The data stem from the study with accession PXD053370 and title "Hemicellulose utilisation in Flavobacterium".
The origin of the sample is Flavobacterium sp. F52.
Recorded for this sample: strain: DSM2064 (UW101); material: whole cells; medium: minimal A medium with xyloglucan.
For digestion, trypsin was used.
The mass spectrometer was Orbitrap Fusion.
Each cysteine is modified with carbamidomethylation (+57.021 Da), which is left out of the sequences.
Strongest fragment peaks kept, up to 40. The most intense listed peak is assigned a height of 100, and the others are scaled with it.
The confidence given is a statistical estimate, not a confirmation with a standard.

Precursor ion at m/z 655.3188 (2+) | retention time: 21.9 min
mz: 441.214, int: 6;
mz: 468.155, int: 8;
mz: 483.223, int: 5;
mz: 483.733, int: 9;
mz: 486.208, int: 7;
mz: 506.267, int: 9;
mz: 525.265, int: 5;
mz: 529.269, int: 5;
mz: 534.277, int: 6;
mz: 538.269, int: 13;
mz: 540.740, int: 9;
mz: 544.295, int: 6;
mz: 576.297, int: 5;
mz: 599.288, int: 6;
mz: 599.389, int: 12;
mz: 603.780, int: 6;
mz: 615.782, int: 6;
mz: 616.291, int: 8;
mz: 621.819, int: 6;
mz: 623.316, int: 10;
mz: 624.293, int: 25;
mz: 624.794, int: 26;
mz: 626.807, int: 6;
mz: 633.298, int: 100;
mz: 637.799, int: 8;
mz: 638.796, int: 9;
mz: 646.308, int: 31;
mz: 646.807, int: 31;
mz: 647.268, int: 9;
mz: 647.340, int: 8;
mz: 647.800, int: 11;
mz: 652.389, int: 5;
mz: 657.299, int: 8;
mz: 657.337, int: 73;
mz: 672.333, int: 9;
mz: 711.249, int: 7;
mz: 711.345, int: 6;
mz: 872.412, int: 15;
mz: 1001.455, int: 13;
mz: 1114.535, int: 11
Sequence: AYHNLGNVFM[+15.9949]K (90%)
Calculated mass: 1308.6285 Da | Precursor error: -4.2 ppm | Bonds covered: 4 of 10 | Observed mass: 1308.623 Da | Order not fixed by the main ion series: A1-Y2, H3-N4, G6-V8, F9-K11
Assigned peaks: y3 (441.214), y6 (711.345), y9^2 (538.269), b4 (486.208), b5 (599.288), y9-CH4SO^2 (506.267), precursor-CH4SO^2 (623.316), precursor-H2O^2 (646.308), precursor-NH3^2 (646.807)